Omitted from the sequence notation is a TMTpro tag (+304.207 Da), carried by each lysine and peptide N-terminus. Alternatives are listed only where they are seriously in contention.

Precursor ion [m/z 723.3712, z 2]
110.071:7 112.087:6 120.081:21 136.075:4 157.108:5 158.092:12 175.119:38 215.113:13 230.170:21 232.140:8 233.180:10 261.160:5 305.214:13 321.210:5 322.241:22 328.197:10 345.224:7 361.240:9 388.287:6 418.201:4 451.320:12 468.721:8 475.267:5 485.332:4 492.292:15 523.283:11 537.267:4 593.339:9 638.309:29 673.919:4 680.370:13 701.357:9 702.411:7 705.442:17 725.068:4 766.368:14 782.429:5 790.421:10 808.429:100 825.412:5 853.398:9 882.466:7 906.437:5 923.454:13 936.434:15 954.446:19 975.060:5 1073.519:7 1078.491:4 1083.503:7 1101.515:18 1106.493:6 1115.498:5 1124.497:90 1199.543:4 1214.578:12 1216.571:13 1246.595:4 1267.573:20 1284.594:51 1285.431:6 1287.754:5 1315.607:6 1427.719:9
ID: W[Dioxidation]DQSTFLGR (0.65); alternatively W[Dioxidation]DQSTFIGR (0.25)
Leucine and isoleucine cannot be told apart here.
Observed mass: 1444.728 Da
Matched peaks for the leading candidate:
808.429  y7
175.119  y1
638.309  b2
120.081  imm F
954.446  b5
1101.515  b6
492.292  y4
936.434  b5-H2O
766.368  b3
215.113  y2-NH3
923.454  y8
680.370  y6
305.214  whole tag
158.092  y1-NH3
523.283  b1
790.421  y7-H2O
328.197  y3-NH3
853.398  b4
593.339  y5
232.140  y2
345.224  y3
1073.519  a6
1083.503  b6-H2O
112.087  imm R-NH3
157.108  y1-H2O
261.160  int(FL)
906.437  y8-NH3
475.267  y4-NH3

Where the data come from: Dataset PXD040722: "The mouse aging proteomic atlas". In terms of species, the sample is from Mus musculus. Proteolysis was carried out with trypsin. The experiment used Orbitrap Fusion Lumos as its mass spectrometer.